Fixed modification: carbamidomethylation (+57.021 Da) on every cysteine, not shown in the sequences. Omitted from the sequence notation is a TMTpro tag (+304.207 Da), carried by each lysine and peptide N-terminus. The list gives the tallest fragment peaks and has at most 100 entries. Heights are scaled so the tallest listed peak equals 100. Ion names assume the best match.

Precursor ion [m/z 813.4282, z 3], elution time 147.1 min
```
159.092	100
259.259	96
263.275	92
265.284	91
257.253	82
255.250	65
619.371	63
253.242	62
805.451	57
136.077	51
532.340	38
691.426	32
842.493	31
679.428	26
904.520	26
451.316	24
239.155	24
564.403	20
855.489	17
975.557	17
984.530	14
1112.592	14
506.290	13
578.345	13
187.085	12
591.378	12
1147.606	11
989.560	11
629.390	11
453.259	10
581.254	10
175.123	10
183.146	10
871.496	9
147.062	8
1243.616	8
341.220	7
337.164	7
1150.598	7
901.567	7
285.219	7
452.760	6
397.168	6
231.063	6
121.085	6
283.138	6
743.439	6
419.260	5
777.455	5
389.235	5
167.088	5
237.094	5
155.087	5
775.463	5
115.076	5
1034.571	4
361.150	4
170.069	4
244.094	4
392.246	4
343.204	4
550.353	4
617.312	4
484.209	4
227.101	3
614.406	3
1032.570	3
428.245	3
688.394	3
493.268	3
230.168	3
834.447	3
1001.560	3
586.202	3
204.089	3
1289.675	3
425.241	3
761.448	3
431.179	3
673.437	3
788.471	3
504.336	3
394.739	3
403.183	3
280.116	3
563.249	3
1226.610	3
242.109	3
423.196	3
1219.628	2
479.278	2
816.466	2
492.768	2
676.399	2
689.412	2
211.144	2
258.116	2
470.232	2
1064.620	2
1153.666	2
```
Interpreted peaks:
ion	m/z
y1	451.316
y2	564.403
y3	679.428
y4	842.493
y5	989.560
b1	392.246
b2	506.290
b3	619.371
b4	805.451
b5	904.520
b6	975.557
b7	1032.570
b8	1147.606
b10	1289.675
a3	591.378
a4	777.455
precursor++	1219.628
internal AGD	244.094
imm. Y	136.077
imm. W	159.092
Possible identities: {"SNIWVAGDAACFYDIK": "confident"}
Formula: C99[13C]14H170N22[15N]4O31S; Theoretical neutral mass: 2437.2597 Da; Precursor neutral mass: 2437.263 Da; Residues the ladder does not order: none

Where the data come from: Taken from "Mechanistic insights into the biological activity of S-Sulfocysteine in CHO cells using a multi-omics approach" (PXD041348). The material is from Cricetulus griseus. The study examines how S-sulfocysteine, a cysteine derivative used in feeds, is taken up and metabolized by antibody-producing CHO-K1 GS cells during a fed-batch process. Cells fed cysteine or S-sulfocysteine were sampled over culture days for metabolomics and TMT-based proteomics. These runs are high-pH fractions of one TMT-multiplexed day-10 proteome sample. Proteolysis was carried out with trypsin. MS used: timsTOF Pro.